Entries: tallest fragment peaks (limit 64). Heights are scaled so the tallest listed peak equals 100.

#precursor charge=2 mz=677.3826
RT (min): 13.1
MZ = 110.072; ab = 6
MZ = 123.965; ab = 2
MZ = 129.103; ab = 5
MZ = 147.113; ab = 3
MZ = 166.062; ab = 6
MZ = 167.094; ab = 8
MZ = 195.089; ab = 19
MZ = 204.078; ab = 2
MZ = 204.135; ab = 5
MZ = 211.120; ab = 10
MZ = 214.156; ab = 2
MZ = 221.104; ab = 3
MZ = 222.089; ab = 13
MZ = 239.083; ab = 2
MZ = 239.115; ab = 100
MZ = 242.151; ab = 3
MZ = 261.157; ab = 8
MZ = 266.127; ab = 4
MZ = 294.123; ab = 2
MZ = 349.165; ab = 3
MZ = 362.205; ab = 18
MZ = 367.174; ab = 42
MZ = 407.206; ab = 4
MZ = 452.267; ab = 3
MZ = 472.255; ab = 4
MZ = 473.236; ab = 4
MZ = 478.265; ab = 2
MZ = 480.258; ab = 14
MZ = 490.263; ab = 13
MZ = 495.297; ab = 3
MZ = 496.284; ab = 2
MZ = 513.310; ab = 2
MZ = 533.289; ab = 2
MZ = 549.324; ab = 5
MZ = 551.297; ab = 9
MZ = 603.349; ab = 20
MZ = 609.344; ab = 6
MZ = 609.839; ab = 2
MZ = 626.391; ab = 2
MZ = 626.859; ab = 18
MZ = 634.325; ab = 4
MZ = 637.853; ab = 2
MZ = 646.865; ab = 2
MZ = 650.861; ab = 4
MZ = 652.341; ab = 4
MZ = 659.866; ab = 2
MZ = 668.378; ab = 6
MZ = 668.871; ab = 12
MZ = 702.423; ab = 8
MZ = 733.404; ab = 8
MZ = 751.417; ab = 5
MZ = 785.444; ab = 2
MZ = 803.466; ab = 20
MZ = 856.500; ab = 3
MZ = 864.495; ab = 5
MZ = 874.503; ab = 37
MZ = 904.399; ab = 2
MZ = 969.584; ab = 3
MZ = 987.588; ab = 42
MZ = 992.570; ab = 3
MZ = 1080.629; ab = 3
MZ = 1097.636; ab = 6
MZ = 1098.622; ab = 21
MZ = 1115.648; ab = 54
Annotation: y1 = 147.113, y2 = 204.135, y3 = 261.157, y4 = 362.205, y5 = 490.263, y6 = 603.349, y7 = 702.423, y8 = 803.466, y9 = 874.503, y10 = 987.588, y11 = 1115.648, y12++ = 626.859, b2 = 239.115, b3 = 367.174, b4 = 480.258, b5 = 551.297, b6 = 652.341, b7 = 751.417, b8 = 864.495, y1-H2O = 129.103, y5-H2O = 472.255, y5-NH3 = 473.236, y9-H2O = 856.500, y10-H2O = 969.584, y11-H2O = 1097.636, y11-NH3 = 1098.622, y11-H2O++ = 549.324, b2-H2O = 221.104, b3-H2O = 349.165, b5-H2O = 533.289, b7-H2O = 733.404, a2 = 211.120, a4 = 452.267, prec-H2O++ = 668.378, prec-NH3++ = 668.871, int. QL-CO = 214.156, int. QL = 242.151, int. HQ = 266.127, H immonium = 110.072
Candidate: THQLATVLQTGGK - 0.99
Error: +7.0 ppm
Explained intensity: 84%
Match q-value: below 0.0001
Protein match: Twitching mobility protein (DEACI_1537, A0A8S0WP09)
Residues: 300-312
Taxon: Acididesulfobacillus acetoxydans
Order not fixed by the main ion series: none

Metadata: The material is from Acididesulfobacillus acetoxydans. Sample conditions: strain: DSM 29876; material: cells; medium: anoxic basal medium with glycerol and yeast extract; time: mid-exponential phase; treatment: nitrate as electron acceptor (20 mM nitrate). Digestion: trypsin. Spectra were acquired by HCD fragmentation; the instrument was Orbitrap Exploris 480.